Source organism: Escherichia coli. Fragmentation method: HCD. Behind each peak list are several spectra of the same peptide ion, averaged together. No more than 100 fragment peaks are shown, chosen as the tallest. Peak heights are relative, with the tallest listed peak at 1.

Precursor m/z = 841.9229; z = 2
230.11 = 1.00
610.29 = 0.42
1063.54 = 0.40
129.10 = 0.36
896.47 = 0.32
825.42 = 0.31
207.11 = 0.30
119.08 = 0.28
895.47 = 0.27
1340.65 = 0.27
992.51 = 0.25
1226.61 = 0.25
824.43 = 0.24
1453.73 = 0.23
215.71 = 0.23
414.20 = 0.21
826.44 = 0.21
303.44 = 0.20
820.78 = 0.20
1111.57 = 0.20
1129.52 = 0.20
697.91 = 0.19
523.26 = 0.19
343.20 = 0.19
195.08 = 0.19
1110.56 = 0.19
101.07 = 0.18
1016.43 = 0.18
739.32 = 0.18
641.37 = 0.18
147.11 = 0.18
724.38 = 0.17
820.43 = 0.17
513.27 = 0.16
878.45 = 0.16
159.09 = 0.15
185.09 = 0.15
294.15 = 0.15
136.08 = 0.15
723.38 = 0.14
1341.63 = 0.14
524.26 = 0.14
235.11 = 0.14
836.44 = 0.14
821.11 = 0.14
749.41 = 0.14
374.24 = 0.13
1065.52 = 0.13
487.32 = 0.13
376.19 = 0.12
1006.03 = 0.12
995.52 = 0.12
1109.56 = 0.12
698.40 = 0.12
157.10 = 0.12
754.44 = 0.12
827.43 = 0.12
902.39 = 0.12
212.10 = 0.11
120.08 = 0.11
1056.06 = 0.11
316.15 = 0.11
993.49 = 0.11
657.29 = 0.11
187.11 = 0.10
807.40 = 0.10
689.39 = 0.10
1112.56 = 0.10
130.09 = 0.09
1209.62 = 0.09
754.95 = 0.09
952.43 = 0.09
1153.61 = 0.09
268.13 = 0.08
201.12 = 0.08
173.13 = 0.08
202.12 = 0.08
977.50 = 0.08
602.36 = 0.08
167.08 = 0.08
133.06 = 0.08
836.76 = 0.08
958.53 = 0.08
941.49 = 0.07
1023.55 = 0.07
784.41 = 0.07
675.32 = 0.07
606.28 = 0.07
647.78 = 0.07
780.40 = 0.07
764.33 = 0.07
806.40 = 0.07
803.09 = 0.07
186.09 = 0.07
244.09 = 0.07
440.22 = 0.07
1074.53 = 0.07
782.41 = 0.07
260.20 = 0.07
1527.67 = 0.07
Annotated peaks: 147.11 = y1 | 260.20 = y2 | 374.24 = y3 | 487.32 = y4 | 602.36 = y5 | 992.51 = y8 | 1063.54 = y9 | 1226.61 = y10 | 1340.65 = y11 | 1453.73 = y12 | 230.11 = b2 | 343.20 = b3 | 129.10 = y1-H2O | 130.09 = y1-NH3 | 212.10 = b2-H2O | 440.22 = b4-NH3 | 202.12 = a2 | 376.19 = FDL internal | 101.07 = Imm-Q | 120.08 = Imm-F | 136.08 = Imm-Y
Call: TQLNYANEFDLNIK
P(correct): 99%
Competing matches: nothing close
PTMs: none
Elemental formula: C75H115N19O25
Protein match: Protease 7 (ompT, P09169)
Protein positions: 124-137
Protein's organism: Escherichia coli
Residues whose order the peaks leave open: T1-Q2, N7-F9